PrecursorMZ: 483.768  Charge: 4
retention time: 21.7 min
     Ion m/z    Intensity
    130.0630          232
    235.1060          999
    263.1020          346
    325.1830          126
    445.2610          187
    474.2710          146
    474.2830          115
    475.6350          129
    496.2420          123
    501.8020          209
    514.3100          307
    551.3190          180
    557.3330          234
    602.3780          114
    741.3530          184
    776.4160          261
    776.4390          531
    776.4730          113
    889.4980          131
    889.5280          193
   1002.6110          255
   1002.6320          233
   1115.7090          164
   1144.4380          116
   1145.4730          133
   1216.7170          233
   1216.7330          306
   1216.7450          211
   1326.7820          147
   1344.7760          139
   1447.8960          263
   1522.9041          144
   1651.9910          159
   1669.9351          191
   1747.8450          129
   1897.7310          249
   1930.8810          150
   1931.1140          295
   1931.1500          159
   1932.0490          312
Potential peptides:
#1 DFEPVQTLLLSSKKGNR (confidence 0.99)
PTMs: none
Molecular formula: C85H142N24O27
Calculated mass: 1931.0476 Da
Explained intensity: 59%
Organism: Homo sapiens
Order not shown by the fragments: D1-F2, P4-V5, K14-R17
Assignments: 474.2830 [y4], 602.3780 [y5 +K], 776.4390 [y7 +SS], 889.5280 [y8 +L], 445.2610 [y8++], 1002.6110 [y9 +L], 501.8020 [y9++], 1115.7090 [y10 +L], 1216.7330 [y11 +T], 1344.7760 [y12 +Q], 514.3100 [y14+++ +PV], 1669.9351 [y15 +E], 557.3330 [y15+++], 263.1020 [b2 +DF], 1326.7820 [y12-H2O], 1522.9041 [y14-H2O], 1651.9910 [y15-H2O], 235.1060 [a2], 1932.0490 [precursor], 325.1830 [internal PVQ]

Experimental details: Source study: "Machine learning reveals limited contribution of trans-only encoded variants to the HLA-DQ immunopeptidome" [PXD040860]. Sample species: Homo sapiens. The sample: run type: fraction series; strain: IHW09060; material: HLA-homozygous B lymphoblastoid cells; medium: RPMI with 15% fetal bovine serum and sodium pyruvate; extract: HLA-DQ-bound peptides (SPVL3 antibody affinity eluate); fraction: RP-HPLC fraction 22. Undigested sample; no protease applied. Tandem mass spectra were obtained on TripleTOF 5600.